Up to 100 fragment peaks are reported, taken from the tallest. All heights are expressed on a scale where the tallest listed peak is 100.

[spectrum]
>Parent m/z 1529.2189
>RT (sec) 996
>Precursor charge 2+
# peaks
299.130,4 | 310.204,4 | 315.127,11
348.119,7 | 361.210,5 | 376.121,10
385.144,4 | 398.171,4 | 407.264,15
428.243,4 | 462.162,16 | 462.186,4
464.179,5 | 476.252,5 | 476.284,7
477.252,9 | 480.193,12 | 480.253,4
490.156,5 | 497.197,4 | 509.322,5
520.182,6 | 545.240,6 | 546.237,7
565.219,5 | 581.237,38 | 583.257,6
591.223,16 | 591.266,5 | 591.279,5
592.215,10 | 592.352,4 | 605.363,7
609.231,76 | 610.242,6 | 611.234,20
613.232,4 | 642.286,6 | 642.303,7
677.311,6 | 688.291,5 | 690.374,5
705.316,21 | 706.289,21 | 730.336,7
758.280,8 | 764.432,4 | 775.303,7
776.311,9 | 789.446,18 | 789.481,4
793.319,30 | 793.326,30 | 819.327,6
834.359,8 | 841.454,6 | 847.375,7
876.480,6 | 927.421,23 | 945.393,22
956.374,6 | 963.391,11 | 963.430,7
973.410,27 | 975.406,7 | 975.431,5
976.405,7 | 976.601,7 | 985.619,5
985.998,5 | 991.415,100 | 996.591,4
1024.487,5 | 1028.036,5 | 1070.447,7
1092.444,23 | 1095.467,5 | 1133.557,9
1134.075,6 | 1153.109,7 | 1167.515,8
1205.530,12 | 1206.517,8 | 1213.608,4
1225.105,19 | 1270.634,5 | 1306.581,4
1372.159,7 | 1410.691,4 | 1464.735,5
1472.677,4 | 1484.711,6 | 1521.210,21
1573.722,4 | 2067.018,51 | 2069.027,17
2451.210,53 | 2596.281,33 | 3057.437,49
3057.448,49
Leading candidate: NAEM[+15.9949]FPSPTPPLVSPTAVIEEENDDSVR
Confidence: 98%
Alternatives: none
Calculated mass: 3056.4285 Da; Precursor mass error: -1.7 ppm; Explained intensity: 57%; Precursor neutral mass: 3056.423 Da; Residues whose order the peaks leave open: N1-E3, P8-T9, P10-S14, P15-V18, D25-R28
Assigned peaks: 315.127 [b3]; 407.264 [internal PPLV]; 462.162 [b4]; 476.252 [y4]; 581.237 [a5]; 591.223 [b5-H2O]; 591.279 [y5]; 592.215 [b5-NH3]; 605.363 [internal PTPPLV]; 609.231 [b5]; 642.286 [b6-CH4SO]; 688.291 [y6-NH3]; 705.316 [y6]; 706.289 [b6]; 775.303 [b7-H2O]; 793.319 [b7]; 834.359 [y7]; 927.421 [b9-CH4SO]; 945.393 [y8-H2O]; 963.391 [y8]; 963.430 [a9]; 973.410 [b9-H2O]; 991.415 [b9]; 1070.447 [b10-H2O]; 1092.444 [y9]; 1167.515 [b11-H2O]; 1205.530 [y10]; 1225.105 [y23++]; 1372.159 [y25++]; 1484.711 [b14]; 1573.722 [y14]; 2067.018 [y19]; 2596.281 [y24]; 3057.437 [parent]

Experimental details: Origin (species): Saccharomyces cerevisiae. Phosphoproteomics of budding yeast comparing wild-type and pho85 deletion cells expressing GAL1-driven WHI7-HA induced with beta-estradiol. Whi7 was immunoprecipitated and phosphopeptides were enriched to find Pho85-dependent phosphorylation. Sample details: genotype: wild type; method: TiO2 phospho enrichment, timsTOF Flex ddaPASEF. Peptides were generated by digestion with trypsin.